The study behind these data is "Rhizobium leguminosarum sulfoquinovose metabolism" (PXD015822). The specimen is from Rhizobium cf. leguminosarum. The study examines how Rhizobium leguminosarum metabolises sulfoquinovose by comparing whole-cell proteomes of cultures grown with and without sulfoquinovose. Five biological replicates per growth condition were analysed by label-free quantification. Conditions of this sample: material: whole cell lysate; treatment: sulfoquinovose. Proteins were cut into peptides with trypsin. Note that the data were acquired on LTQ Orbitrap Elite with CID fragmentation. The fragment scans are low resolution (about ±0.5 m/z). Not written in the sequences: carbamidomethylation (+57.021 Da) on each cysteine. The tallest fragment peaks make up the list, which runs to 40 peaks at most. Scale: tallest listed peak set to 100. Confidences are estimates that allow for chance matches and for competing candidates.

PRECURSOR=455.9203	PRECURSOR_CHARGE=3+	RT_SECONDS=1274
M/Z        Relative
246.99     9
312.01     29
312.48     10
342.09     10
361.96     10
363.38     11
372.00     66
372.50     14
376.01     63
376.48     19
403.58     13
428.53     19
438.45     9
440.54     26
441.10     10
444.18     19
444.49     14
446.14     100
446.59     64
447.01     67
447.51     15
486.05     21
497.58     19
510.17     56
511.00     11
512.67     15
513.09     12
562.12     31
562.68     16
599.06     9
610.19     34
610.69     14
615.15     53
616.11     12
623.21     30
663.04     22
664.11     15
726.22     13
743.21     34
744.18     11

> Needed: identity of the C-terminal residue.
K, lysine.

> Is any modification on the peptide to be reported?
No, there is none to report.

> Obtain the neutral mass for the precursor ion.
1364.739 Da = 3 × (m/z − 1.00728).

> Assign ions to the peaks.
b7^2 376.01, b5 510.17, y5 615.15, y6 743.21, b11^2 610.19, y10^2 562.12, b6 623.21, b6^2 312.01, b8^2 440.54, y4 486.05, b9^2 497.58, y7^2 428.53, y9^2 512.67, y6^2 372.50, y6-NH3 726.22, y5 isotope 616.11, y6 isotope 744.18, b5 isotope 511.00, b3 342.09

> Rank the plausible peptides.
NKVPALQENPQK - 99%

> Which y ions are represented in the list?
y4, y5, y6, y7, y9 and y10.

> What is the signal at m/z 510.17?
The m/z 510.17 peak is b5, meaning the first 5 residues (NKVPA), charge 1+.

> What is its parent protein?
Small ribosomal subunit protein uS12 (rpsL, B5ZYT0, Rhizobium leguminosarum), residues 19 to 30.

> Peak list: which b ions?
b3, b5, b6, b7, b8, b9 and b11.